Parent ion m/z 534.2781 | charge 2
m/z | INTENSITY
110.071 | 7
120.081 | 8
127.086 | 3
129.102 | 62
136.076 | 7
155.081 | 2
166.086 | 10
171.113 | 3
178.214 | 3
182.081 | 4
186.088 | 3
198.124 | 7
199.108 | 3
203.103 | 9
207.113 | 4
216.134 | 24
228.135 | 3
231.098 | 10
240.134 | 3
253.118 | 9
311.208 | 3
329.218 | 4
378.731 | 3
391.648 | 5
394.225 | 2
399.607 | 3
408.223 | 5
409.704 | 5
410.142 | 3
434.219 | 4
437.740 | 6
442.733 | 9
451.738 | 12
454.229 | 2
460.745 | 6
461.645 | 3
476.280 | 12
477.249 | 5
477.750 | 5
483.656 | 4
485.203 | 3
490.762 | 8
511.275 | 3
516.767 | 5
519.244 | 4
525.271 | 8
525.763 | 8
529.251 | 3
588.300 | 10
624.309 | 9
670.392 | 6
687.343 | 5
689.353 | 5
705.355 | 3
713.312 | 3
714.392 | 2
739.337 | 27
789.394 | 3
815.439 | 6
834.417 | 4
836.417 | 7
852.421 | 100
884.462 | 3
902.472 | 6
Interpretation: SKLDRNTSF
Assignment confidence: 99%
Competing matches: none
Elemental formula: C45H74N14O16; Monoisotopic mass: 1066.5407 Da; Precursor mass error: +0.9 ppm; Intensity explained: 53%; Backbone bonds with an ion: 7 of 8; Source protein: Ras GTPase-activating protein nGAP (RASAL2, Q9UJF2); Protein positions: 58-66; Protein's organism: Homo sapiens; Measured neutral mass: 1066.542 Da; Order not shown by the fragments: R5-N6
Fragment annotation: 166.086: y1, 253.118: y2, 624.309: y5, 739.337: y6, 852.421: y7, 490.762: y8²⁺, 216.134: b2, 329.218: b3, 714.392: b6, 815.439: b7, 408.223: b7²⁺, 902.472: b8, 451.738: b8²⁺, 834.417: y7-H2O, 198.124: b2-H2O, 199.108: b2-NH3, 311.208: b3-H2O, 884.462: b8-H2O, 442.733: b8-H2O²⁺, 525.271: p-H2O²⁺, 525.763: p-NH3²⁺, 120.081: immonium F

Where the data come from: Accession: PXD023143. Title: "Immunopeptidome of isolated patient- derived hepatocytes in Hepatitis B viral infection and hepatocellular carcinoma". The sample is from Homo sapiens. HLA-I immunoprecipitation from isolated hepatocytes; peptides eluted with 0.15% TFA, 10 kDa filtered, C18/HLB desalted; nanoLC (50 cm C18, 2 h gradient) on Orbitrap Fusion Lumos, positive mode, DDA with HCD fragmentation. A protease was not used on the sample before the peptides were measured. MS/MS on Orbitrap Fusion Lumos, fragmentation by HCD.